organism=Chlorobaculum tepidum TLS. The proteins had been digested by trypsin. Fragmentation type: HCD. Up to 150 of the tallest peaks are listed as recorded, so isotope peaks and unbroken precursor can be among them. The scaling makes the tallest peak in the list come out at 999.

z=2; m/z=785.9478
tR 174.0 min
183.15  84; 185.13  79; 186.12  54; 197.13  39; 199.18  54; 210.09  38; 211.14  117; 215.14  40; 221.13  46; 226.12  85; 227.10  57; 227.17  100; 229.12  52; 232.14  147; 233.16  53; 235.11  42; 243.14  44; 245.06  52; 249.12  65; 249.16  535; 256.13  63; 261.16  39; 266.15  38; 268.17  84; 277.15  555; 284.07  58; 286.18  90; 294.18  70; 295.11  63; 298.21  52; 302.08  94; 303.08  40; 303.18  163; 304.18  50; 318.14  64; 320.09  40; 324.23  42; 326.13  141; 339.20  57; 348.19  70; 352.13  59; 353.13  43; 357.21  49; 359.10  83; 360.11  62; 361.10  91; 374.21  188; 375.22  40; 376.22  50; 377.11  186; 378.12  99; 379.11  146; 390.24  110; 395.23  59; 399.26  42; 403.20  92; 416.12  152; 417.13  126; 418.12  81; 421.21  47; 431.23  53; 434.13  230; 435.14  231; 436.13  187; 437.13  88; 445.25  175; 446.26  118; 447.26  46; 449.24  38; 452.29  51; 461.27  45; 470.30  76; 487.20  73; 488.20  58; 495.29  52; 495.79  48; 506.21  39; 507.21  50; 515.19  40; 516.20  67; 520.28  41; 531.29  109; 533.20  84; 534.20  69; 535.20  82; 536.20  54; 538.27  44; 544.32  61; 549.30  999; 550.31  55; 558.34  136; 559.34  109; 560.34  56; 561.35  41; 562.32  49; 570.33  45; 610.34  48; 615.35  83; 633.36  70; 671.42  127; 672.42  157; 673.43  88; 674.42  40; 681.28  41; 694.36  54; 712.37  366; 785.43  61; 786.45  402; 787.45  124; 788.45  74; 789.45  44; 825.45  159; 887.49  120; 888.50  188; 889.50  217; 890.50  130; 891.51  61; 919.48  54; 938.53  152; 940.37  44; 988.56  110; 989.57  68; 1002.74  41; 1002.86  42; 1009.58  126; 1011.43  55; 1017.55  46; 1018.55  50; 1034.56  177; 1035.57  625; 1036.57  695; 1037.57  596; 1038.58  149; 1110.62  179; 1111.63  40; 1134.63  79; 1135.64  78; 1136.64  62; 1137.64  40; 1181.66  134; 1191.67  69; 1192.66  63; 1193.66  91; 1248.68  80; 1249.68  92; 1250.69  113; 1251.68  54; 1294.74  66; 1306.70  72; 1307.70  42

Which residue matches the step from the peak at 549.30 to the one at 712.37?
For a gap of 163.07, the match is tyrosine (Y), with residue mass 163.06.

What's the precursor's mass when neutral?
1569.881 Da, obtained as 2 × (m/z − 1.00728).

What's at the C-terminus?
That is lysine (K).

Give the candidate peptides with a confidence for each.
{"YLLATALLYPGTFK": "very high"}

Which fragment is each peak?
249.16 a2; 256.13 PGT internal; 268.17 LAT-H2O internal; 277.15 b2; 286.18 LAT internal; 294.18 y2; 298.21 LLA internal; 318.14 YPG internal; 357.21 LATA internal; 390.24 b3; 395.23 y3; 399.26 LLAT internal; 403.20 PGTF internal; 431.23 LYPG internal; 461.27 b4; 531.29 y5-H2O; 544.32 b5-H2O; 549.30 y5; 550.31 y5 isotope; 562.32 b5; 615.35 b6-H2O; 633.36 b6; 694.36 y6-H2O; 712.37 y6; 825.45 y7; 938.53 y8; 1009.58 y9; 1110.62 y10; 1111.63 y10 isotope; 1181.66 y11; 1294.74 y12

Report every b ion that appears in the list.
b2, b3, b4, b5 and b6.